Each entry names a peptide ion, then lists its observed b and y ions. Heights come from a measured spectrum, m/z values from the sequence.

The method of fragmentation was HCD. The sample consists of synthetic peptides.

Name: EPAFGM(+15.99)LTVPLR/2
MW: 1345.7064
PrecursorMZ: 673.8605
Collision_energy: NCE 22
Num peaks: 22
175.119 40 y1
227.103 5 b2
288.203 13 y2
298.140 12 b3
385.256 999 y3
445.208 28 b4
451.760 10 y8^2
484.324 188 y4
502.230 4 b5
525.294 98 y9^2
560.813 115 y10^2
585.372 201 y5
609.339 40 y11^2
649.265 5 b6
698.456 147 y6
762.349 11 b7
863.397 10 b8
902.513 250 y8
962.465 45 b9
1049.581 46 y9
1120.618 34 y10
1172.602 4 b11

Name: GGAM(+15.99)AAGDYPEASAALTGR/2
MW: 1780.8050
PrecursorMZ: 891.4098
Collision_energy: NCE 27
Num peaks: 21
175.119 48 y1
186.087 83 b3
232.140 75 y2
333.123 196 b4
333.188 108 y3
404.160 182 b5
446.272 77 y4
475.197 240 b6
517.309 45 y5
588.346 49 y6
647.245 73 b8
675.378 100 y7
746.416 64 y8
810.309 187 b9
972.511 999 y10
1107.441 45 b12
1135.574 283 y11
1250.601 155 y12
1307.623 744 y13
1378.660 313 y14
1449.697 211 y15

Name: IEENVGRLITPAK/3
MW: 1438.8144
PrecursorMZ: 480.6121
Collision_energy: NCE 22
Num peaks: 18
147.113 29 y1
243.134 219 b2
315.203 33 y3
372.177 12 b3
399.709 6 b7^2
416.250 32 y4
428.274 51 y8^2
456.251 6 b8^2
477.808 12 y9^2
512.793 5 b9^2
529.334 6 y5
534.830 75 y10^2
563.317 6 b10^2
599.351 999 y11^2
642.419 4 y6
647.362 15 b12^2
663.872 791 y12^2
911.495 11 b8

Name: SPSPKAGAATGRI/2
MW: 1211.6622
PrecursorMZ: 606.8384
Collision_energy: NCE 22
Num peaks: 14
185.092 71 b2
272.124 38 b3
422.754 49 y9^2
471.280 394 y10^2
497.272 27 b5
514.796 999 y11^2
517.309 37 y5
541.291 116 b12^2
563.322 75 y12^2
568.309 77 b6
645.368 119 y7
716.405 102 y8
941.553 108 y10
1028.585 68 y11

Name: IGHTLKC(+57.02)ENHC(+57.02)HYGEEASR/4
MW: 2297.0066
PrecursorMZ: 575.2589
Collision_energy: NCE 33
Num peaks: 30
171.113 54 b2
175.119 89 y1
262.151 71 y2
308.172 165 b3
333.188 247 y3
409.219 98 b4
462.231 267 y4
474.712 63 y8^2
496.559 90 b12^3
554.727 135 y9^2
591.273 289 y5
592.911 237 y14^3
595.790 65 b10^2
623.257 133 y10^2
630.605 159 y15^3
648.295 999 y6
664.288 430 y16^3
675.806 68 b11^2
680.278 99 y11^2
709.974 117 y17^3
728.981 252 y18^3
744.335 184 b12^2
811.358 407 y7
824.815 244 y13^2
854.378 61 b14^2
888.862 190 y14^2
945.404 120 y15^2
948.417 149 y8
995.928 79 y16^2
1108.448 73 y9

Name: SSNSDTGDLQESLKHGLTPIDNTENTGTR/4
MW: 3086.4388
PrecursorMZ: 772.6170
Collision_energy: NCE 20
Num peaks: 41
175.071 490 b2
175.119 33 y1
289.114 84 b3
333.188 216 y3
376.146 226 b4
389.688 103 y7^2
434.236 235 y4
446.710 174 y8^2
491.173 155 b5
548.279 865 y5
609.291 658 y11^2
659.815 104 y12^2
677.321 752 y6
694.343 159 b20^3
695.019 75 y19^3
732.685 99 b21^3
770.700 134 b22^3
778.369 345 y7
804.382 302 b23^3
832.749 155 y23^3
847.396 70 b24^3
866.432 374 y24^3
885.411 130 b25^3
885.419 130 b17^2
892.412 261 y8
904.774 387 y25^3
933.785 576 y26^3
935.943 350 b18^2
938.100 70 b27^3
971.783 999 b28^3
971.799 999 y27^3
1000.810 78 y28^3
1007.439 536 y9
1041.011 131 b20^2
1042.024 102 y19^2
1098.524 207 b21^2
1120.523 96 y10
1155.546 190 b22^2
1206.070 101 b23^2
1217.576 128 y11
1270.591 71 b24^2

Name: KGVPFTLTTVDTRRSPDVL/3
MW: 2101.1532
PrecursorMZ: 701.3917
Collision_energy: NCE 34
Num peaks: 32
132.102 19 y1
186.124 120 b2
231.170 8 y2
285.192 343 b3
382.245 11 b4
443.250 16 y4
472.270 364 y8^2
473.274 33 b9^2
529.313 8 b5
529.783 6 y9^2
530.282 17 y5
579.317 9 y10^2
629.841 14 y11^2
630.361 17 b6
630.845 5 b12^2
680.365 43 y12^2
686.383 18 y6
736.907 49 y13^2
743.445 11 b7
787.431 150 y14^2
830.462 8 b15^2
860.965 143 y15^2
878.989 7 b16^2
909.491 999 y16^2
943.532 48 y8
945.540 11 b9
959.026 43 y17^2
987.536 181 y18^2
1058.559 4 y9
1159.636 22 b11
1258.675 4 y11
1359.723 4 y12

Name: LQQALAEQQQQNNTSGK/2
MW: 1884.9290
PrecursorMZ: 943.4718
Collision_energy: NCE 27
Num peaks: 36
147.113 48 y1
204.134 195 y2
242.150 533 b2
291.166 311 y3
370.208 440 b3
392.214 216 y4
441.246 586 b4
506.257 201 y5
554.330 356 b5
566.771 10 y10^2
620.300 333 y6
625.367 232 b6
631.292 17 y11^2
666.811 26 y12^2
723.353 51 y13^2
748.358 296 y7
754.409 187 b7
758.871 29 y14^2
822.900 307 y15^2
876.417 323 y8
882.468 112 b8
886.930 49 y16^2
1004.476 346 y9
1010.527 109 b9
1132.534 420 y10
1138.585 76 b10
1261.577 646 y11
1266.644 47 b11
1332.614 999 y12
1380.687 25 b12
1445.698 405 y13
1494.729 29 b13
1516.735 291 y14
1595.777 25 b14
1644.794 159 y15
1682.809 10 b15

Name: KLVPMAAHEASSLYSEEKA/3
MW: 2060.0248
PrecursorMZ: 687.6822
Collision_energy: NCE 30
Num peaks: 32
218.150 316 y2
242.186 132 b2
341.255 473 b3
347.193 153 y3
424.744 116 b8^2
476.235 47 y4
489.265 145 b9^2
524.784 101 b10^2
563.267 162 y5
568.300 54 b11^2
611.816 76 b12^2
640.385 22 b6
668.358 58 b13^2
675.812 68 y12^2
711.422 129 b7
726.330 137 y6
746.849 64 y14^2
749.890 56 b14^2
793.406 28 b15^2
812.370 54 y15^2
839.415 58 y7
848.481 26 b8
857.927 37 b16^2
860.896 999 y16^2
910.430 302 y17^2
922.448 39 b17^2
926.447 72 y8
966.972 116 y18^2
1013.479 155 y9
1084.516 178 y10
1213.558 112 y11
1350.617 70 y12

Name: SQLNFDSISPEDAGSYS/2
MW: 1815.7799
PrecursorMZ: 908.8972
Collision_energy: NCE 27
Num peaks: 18
106.050 20 y1
216.098 392 b2
269.113 452 y2
329.182 152 b3
413.167 185 y4
443.225 174 b4
590.293 232 b5
599.231 52 y6
705.320 167 b6
728.273 37 y7
792.352 91 b7
825.326 999 y8
905.436 364 b8
912.358 941 y9
992.468 264 b9
1112.474 43 y11
1404.628 45 b13
1548.681 45 b15

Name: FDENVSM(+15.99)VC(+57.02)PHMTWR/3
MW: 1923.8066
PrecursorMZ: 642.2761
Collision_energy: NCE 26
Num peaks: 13
175.119 90 y1
263.103 312 b2
462.246 91 y3
494.218 182 y7^2
506.188 72 b4
593.286 68 y4
660.786 999 y10^2
710.320 311 y11^2
767.342 270 y12^2
827.398 424 y6
831.863 348 y13^2
889.376 200 y14^2
987.429 262 y7

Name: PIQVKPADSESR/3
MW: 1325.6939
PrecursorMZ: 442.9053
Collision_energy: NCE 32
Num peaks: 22
175.119 81 y1
211.144 221 b2
262.151 231 y2
283.687 7 b5^2
332.213 22 b6^2
339.203 318 b3
367.732 17 b7^2
381.175 300 y7^2
391.194 43 y3
425.245 14 b8^2
438.271 59 b4
445.222 184 y8^2
478.226 281 y4
494.757 61 y9^2
558.786 207 y10^2
566.366 16 b5
593.253 199 y5
615.328 286 y11^2
664.290 169 y6
761.342 999 y7
889.437 141 y8
988.506 74 y9